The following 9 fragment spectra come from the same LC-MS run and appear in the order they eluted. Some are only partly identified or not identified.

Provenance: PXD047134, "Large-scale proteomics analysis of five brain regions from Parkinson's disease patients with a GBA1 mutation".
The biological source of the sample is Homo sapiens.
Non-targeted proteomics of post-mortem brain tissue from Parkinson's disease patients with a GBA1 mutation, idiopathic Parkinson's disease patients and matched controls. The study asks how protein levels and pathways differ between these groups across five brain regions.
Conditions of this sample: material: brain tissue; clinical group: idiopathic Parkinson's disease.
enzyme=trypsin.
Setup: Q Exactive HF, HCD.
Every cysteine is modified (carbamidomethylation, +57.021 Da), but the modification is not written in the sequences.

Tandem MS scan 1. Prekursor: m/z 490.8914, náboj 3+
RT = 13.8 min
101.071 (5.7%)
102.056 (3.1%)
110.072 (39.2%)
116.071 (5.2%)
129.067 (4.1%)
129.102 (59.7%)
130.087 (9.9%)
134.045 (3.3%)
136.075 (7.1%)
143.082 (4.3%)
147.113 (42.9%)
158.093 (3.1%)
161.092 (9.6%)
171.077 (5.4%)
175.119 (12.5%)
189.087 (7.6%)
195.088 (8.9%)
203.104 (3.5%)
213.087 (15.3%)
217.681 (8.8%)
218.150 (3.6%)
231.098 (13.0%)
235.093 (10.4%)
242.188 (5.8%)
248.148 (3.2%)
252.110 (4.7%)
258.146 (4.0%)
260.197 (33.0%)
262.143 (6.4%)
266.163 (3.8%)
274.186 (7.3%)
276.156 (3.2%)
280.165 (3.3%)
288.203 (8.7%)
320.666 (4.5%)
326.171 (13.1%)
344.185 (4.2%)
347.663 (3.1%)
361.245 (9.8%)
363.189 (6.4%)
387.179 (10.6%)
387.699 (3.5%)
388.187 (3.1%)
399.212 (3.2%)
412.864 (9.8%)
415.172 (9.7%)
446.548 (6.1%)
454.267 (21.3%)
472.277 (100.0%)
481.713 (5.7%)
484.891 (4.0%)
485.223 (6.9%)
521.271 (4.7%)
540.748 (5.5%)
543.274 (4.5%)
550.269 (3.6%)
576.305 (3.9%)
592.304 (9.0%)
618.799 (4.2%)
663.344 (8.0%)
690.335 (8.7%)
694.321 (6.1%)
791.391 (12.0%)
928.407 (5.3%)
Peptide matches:
  HGGYKPSDEHKTD [leaning]
Ion assignments: imm E = 102.056 | imm H = 110.072 | y1+ = 134.045 | imm Y = 136.075 | b2+ = 195.088 | y2+ = 235.093 | b3+ = 252.110 | b6++ = 320.666 | y3+ = 363.189 | a4+ = 387.179 | b4+ = 415.172 | precursor-H2O+++ = 484.891 | precursor-NH3+++ = 485.223 | b5+ = 543.274 | b11++ = 618.799 | y8+ = 928.407

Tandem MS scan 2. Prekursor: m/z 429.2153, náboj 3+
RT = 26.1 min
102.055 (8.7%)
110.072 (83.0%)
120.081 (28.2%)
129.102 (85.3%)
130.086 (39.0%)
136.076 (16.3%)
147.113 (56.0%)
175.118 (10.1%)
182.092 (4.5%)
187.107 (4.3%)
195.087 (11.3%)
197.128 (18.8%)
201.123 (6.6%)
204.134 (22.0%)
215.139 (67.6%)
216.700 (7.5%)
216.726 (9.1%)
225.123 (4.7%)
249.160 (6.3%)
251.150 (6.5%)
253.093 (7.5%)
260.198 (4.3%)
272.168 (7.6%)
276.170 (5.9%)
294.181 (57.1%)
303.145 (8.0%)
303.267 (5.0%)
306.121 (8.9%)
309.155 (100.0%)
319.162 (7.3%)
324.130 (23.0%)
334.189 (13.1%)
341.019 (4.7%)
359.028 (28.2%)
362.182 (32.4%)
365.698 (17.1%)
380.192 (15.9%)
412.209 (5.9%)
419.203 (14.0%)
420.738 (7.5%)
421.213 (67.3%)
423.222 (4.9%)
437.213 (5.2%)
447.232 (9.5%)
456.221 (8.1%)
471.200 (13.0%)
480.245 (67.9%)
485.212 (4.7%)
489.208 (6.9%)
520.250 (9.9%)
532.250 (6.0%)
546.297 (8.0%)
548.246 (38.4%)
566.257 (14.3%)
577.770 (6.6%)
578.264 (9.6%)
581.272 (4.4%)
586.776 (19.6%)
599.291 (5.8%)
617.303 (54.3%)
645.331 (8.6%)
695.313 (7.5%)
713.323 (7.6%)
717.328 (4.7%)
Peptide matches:
  LYRPDGQHDGK [confident]
Ion assignments: imm H = 110.072 | y1-H2O+ = 129.102 | y1-NH3+ = 130.086 | imm Y = 136.076 | y1+ = 147.113 | y2-NH3+ = 187.107 | y2+ = 204.134 | a2+ = 249.160 | y3+ = 319.162 | y4+ = 456.221 | internal YRPD = 532.250 | y10-H2O++ = 577.770 | y10-NH3++ = 578.264 | y10++ = 586.776 | b5+ = 645.331

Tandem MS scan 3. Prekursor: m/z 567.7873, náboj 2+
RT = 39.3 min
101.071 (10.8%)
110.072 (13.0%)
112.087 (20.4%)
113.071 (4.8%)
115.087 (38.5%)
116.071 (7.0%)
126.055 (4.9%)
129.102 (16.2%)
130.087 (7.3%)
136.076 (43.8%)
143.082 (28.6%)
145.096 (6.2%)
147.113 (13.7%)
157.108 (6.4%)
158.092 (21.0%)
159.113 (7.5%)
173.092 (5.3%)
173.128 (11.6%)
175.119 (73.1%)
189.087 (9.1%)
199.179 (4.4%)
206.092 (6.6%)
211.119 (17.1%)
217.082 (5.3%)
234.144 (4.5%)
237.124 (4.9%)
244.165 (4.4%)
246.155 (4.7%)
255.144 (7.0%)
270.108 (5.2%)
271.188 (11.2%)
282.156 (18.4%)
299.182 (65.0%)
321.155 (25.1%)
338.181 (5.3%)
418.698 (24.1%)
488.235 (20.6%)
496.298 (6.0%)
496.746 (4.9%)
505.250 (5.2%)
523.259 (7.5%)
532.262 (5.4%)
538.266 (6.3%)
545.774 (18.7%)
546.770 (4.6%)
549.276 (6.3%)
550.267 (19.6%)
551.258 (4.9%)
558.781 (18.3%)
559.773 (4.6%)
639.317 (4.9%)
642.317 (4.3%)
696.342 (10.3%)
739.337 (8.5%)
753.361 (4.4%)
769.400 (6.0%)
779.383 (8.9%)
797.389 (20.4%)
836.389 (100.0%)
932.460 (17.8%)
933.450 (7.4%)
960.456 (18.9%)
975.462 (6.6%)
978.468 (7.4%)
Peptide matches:
  AARPGDAGTYR [confident]
Ion assignments: imm R-NH3 = 112.087 | a2+ = 115.087 | imm Y = 136.076 | b2+ = 143.082 | y1-H2O+ = 157.108 | y1-NH3+ = 158.092 | y1+ = 175.119 | internal PGD = 270.108 | a3+ = 271.188 | b3-NH3+ = 282.156 | b3+ = 299.182 | y2-NH3+ = 321.155 | y2+ = 338.181 | y8++ = 418.698 | y9-NH3++ = 488.235 | y9++ = 496.746 | y10-H2O++ = 523.259 | y10++ = 532.262 | y5-H2O+ = 549.276 | b6-H2O+ = 550.267 | b6-NH3+ = 551.258 | precursor-H2O++ = 558.781 | b7+ = 639.317 | b8+ = 696.342 | y7+ = 739.337 | b9-H2O+ = 779.383 | b9+ = 797.389 | y8+ = 836.389 | a10+ = 932.460 | b10+ = 960.456 | y9-NH3+ = 975.462

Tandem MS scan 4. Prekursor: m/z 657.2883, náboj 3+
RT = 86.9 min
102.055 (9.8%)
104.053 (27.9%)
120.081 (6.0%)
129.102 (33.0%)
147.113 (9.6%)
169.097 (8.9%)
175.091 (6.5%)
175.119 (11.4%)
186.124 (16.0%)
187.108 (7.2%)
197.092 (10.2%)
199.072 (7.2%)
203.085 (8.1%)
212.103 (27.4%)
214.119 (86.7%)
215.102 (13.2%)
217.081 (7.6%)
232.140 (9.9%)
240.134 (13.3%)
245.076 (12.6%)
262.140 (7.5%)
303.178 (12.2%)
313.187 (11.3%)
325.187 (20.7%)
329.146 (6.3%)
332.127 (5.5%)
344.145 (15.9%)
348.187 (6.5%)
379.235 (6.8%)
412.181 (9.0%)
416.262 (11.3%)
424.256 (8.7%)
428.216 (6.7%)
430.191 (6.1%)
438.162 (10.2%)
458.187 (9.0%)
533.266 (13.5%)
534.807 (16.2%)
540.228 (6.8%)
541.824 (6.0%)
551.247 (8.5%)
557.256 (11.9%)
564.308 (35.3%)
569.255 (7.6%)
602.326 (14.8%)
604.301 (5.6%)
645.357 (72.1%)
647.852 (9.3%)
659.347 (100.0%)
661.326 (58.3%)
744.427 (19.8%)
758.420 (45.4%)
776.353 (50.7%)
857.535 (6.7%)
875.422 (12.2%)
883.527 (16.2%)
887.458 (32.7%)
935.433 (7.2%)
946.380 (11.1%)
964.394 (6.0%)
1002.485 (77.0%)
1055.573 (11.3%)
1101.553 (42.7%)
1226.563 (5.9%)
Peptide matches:
  MAETVDTSEMVN(deam)GATEQR [confident]
Ion assignments: imm E = 102.055 | imm M = 104.053 | a2+ = 175.091 | y1+ = 175.119 | b2+ = 203.085 | y2+ = 303.178 | b3+ = 332.127 | y4+ = 533.266 | y5+ = 604.301 | y6+ = 661.326 | y7+ = 776.353 | y8+ = 875.422 | b9-H2O+ = 946.380 | b9+ = 964.394

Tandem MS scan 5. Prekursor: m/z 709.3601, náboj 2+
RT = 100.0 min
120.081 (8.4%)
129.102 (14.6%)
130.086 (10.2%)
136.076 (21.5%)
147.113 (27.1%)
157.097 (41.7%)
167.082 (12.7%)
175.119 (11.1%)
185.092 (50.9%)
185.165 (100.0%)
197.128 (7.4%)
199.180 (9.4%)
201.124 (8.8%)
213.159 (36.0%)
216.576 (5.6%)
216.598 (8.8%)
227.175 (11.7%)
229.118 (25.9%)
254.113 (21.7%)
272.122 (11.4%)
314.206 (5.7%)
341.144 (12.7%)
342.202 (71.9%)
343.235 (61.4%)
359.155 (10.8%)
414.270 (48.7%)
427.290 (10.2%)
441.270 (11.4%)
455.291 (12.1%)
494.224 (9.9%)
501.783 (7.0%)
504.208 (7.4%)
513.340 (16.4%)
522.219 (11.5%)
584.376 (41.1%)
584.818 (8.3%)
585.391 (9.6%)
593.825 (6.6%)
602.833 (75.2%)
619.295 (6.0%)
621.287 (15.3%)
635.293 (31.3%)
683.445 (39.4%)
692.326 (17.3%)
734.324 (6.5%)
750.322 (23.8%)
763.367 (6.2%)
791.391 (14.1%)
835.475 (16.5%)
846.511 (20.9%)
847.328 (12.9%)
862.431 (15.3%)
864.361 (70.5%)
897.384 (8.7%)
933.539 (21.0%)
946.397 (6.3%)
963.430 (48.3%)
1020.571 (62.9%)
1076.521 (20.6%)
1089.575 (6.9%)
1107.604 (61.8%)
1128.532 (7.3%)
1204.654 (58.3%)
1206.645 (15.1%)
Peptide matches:
  IDILVNN(deam)GGMSQR [confident]
Ion assignments: y1+ = 175.119 | a2+ = 201.124 | b2+ = 229.118 | a3+ = 314.206 | b3+ = 342.202 | a4+ = 427.290 | internal DILV = 441.270 | b4+ = 455.291 | y6+ = 635.293 | y7+ = 750.322 | y8-NH3+ = 847.328 | y8+ = 864.361 | y9-NH3+ = 946.397 | y9+ = 963.430 | y10+ = 1076.521

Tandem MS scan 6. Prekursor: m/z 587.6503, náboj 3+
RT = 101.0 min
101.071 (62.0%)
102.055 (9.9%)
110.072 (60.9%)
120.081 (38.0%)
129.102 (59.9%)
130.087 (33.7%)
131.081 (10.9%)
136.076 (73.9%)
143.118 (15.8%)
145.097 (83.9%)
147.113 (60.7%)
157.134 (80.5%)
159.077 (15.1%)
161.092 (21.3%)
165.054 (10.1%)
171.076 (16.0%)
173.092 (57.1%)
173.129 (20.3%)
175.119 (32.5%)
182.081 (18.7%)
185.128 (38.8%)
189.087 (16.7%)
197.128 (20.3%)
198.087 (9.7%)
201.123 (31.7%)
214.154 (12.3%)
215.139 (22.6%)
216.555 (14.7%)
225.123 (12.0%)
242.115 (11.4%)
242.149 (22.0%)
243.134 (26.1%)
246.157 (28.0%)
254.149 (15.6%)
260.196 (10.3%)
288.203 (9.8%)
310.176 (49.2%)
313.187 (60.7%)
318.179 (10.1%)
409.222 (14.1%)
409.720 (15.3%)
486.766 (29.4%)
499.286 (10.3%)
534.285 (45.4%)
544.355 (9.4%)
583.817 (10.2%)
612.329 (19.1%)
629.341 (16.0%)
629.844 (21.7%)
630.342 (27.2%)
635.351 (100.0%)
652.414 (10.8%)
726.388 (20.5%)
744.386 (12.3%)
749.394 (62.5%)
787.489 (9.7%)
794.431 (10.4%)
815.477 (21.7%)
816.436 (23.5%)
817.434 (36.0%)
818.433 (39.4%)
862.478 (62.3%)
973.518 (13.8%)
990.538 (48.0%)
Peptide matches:
  RPAILTYHDVGLN(deam)YK [confident]
Ion assignments: imm H = 110.072 | y1-H2O+ = 129.102 | y1-NH3+ = 130.087 | imm Y = 136.076 | y1+ = 147.113 | y2+ = 310.176 | b9++ = 534.285 | b10++ = 583.817 | b11++ = 612.329 | b6+ = 652.414 | b13++ = 726.388 | b7+ = 815.477

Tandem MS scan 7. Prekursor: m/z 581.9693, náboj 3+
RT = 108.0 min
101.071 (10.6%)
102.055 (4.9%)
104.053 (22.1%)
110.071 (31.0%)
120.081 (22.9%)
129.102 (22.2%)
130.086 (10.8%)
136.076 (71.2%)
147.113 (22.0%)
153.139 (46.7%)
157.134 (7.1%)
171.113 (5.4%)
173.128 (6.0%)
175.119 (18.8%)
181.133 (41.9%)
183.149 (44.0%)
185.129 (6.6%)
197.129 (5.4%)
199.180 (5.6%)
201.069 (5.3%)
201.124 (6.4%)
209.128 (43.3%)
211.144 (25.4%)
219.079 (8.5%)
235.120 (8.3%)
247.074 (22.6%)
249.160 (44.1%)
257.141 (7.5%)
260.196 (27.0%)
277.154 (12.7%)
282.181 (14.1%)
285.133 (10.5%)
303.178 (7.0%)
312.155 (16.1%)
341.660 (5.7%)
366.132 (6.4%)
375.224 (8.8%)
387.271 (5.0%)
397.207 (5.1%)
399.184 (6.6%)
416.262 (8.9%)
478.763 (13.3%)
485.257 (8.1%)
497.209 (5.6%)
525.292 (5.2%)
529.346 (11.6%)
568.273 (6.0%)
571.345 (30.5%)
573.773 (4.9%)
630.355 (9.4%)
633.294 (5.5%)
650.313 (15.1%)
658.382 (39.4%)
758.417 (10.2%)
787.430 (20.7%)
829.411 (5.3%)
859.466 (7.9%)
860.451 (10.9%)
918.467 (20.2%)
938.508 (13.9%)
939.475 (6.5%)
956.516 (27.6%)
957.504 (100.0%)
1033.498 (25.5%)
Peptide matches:
  LYPIAN(deam)GNNQSPVDIK [tentative]
  LYPIANGN(deam)NQSPVDIK [doubtful]
  LYPIANGNNQ(deam)SPVDIK [doubtful]
  LYPIANGNN(deam)QSPVDIK [doubtful]
The doubt is over which residue is modified.
Ion assignments for the first candidate: imm Q = 101.071 | y1-H2O+ = 129.102 | y1-NH3+ = 130.086 | imm Y = 136.076 | y1+ = 147.113 | a2+ = 249.160 | y2+ = 260.196 | b2+ = 277.154 | internal PIA = 282.181 | internal PVD = 312.155 | y3+ = 375.224 | internal PIAN(deam) = 397.207 | internal PIAN(deam)GN = 568.273 | y5+ = 571.345 | y6+ = 658.382

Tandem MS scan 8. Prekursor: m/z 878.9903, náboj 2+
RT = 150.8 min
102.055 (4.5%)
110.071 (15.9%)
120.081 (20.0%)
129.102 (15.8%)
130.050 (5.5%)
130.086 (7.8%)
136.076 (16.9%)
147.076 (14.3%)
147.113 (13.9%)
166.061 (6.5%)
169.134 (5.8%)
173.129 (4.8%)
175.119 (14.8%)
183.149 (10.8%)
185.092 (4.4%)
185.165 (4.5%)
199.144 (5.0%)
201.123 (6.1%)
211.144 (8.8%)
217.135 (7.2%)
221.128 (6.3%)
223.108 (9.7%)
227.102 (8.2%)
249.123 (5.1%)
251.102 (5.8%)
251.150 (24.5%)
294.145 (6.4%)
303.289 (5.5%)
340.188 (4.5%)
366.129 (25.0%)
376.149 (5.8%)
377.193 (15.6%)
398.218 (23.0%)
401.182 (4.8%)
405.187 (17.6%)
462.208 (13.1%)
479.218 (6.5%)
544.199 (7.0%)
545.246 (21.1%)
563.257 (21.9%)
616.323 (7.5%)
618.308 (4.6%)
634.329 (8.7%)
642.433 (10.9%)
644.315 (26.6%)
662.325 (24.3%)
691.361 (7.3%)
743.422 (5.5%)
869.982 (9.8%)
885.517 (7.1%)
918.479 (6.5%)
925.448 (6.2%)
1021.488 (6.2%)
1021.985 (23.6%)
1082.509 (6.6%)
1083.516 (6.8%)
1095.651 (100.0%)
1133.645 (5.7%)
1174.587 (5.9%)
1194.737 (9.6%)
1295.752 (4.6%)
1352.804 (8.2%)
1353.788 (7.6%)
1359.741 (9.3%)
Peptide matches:
  LD(-h2o)GHGTVPLGADQILLR [doubtful]
Ion assignments: imm H = 110.071 | internal TV-CO = 173.129 | y1+ = 175.119 | internal PL-CO = 183.149 | internal TV = 201.123 | internal PL = 211.144 | a4+ = 377.193 | b4+ = 405.187 | b5+ = 462.208 | b6-H2O+ = 545.246 | b6+ = 563.257 | a7+ = 634.329 | y5+ = 642.433 | b7-H2O+ = 644.315 | b7+ = 662.325 | precursor-H2O++ = 869.982 | y8+ = 885.517 | y10+ = 1095.651 | y11+ = 1194.737 | y12+ = 1295.752 | y13+ = 1352.804

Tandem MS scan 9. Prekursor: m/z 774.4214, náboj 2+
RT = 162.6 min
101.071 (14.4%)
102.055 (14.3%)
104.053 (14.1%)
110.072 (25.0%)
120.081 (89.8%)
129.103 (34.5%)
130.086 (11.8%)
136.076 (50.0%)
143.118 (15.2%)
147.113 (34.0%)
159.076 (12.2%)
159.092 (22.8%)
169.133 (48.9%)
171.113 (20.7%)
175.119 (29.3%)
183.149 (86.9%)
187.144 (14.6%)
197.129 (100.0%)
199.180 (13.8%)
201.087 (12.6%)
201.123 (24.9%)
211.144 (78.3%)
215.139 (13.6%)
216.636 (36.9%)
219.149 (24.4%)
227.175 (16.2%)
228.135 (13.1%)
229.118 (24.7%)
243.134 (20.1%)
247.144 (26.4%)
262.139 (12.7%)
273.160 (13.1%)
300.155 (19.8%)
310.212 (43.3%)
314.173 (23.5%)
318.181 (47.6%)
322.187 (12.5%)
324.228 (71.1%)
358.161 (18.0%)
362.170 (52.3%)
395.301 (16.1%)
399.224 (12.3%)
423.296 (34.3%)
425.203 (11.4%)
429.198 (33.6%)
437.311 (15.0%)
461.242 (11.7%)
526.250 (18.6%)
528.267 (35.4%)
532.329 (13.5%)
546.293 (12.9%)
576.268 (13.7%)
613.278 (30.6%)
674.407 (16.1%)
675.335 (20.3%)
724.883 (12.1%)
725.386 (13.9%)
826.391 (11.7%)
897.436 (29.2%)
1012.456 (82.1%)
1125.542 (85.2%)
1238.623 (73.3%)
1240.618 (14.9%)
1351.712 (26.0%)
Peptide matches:
  VPILLDANVSTYDK [confident]
Ion assignments: y1-H2O+ = 129.103 | y1-NH3+ = 130.086 | imm Y = 136.076 | y1+ = 147.113 | a2+ = 169.133 | b2+ = 197.129 | y2+ = 262.139 | internal LDA = 300.155 | b3+ = 310.212 | internal PIL = 324.228 | a4+ = 395.301 | b4+ = 423.296 | y3+ = 425.203 | internal PILL = 437.311 | y4+ = 526.250 | y5+ = 613.278 | y13++ = 724.883 | y13++ M+1 = 725.386 | y7+ = 826.391 | y8+ = 897.436 | y9+ = 1012.456 | y10+ = 1125.542 | y11+ = 1238.623 | y12+ = 1351.712